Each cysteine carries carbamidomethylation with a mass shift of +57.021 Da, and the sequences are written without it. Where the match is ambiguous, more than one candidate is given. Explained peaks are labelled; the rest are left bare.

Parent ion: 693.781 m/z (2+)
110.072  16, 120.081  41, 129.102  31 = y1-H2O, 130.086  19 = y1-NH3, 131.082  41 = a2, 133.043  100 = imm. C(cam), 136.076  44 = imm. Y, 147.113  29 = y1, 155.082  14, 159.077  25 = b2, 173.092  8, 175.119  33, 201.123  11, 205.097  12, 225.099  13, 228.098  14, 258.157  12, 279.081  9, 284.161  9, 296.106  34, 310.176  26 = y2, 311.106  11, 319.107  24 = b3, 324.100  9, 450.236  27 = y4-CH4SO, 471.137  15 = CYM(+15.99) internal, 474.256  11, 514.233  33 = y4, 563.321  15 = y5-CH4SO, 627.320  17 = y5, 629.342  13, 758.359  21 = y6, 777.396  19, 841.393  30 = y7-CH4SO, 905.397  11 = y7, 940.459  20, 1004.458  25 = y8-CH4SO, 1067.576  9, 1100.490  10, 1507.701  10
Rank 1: SACYM(+15.99)MLGM(+15.99)YK, probability 0.98
Modified residues: oxidation on M5 and oxidation on M9 | Calculated monoisotopic mass: 1385.5488 Da | Share of listed intensity explained: 61% | Precursor neutral mass: 1385.547 Da | Order not fixed by the main ion series: S1-A2, G8-M9

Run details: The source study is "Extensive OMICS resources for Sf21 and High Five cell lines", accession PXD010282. The study covers Spodoptera frugiperda and Trichoplusia ni. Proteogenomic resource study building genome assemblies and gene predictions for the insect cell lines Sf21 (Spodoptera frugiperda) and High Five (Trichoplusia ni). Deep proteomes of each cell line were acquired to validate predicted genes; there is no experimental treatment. Recorded for this sample: strain: Sf21; material: cells; extract: tryptic peptides, high pH reversed-phase prefractionated; method: MaxQuant Andromeda peak list, HCD FTMS. Digestion of the proteins employed trypsin. Charge deconvolution was applied to those fragments whose charge was readable.